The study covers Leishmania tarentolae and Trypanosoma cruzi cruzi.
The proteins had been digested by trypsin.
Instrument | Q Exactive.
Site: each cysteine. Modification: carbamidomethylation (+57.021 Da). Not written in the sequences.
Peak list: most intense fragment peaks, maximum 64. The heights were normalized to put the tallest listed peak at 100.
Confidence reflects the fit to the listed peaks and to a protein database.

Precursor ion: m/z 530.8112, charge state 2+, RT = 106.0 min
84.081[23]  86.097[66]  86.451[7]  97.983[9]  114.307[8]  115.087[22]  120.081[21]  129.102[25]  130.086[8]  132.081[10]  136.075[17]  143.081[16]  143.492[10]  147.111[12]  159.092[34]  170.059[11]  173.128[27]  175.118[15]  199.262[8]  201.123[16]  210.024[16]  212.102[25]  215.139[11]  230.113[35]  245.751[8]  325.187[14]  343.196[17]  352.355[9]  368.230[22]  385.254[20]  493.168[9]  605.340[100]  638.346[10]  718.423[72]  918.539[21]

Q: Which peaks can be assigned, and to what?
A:
* 175.118 = y1 +R
* 385.254 = y3 +PL
* 605.340 = y5 +GY
* 718.423 = y6 +L
* 918.539 = y8 +SL
* 143.081 = b2 +AA
* 230.113 = b3 +S
* 343.196 = b4 +L
* 368.230 = y3-17
* 212.102 = b3-18
* 325.187 = b4-18
* 115.087 = a2
* 173.128 = int. SL-28
* 201.123 = int. SL
* 86.097 = immonium L/I
* 136.075 = immonium Y

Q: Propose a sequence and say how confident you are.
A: AASLLGYPLR (confident, 99%)

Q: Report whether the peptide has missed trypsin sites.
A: No, none.

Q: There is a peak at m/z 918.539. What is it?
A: m/z 918.539 is y8: the last 8 residues (SLLGYPLR), charge 1+.

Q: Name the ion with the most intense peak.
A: The signal at m/z 605.340 is annotated y5: the last 5 residues (GYPLR), charge 1+.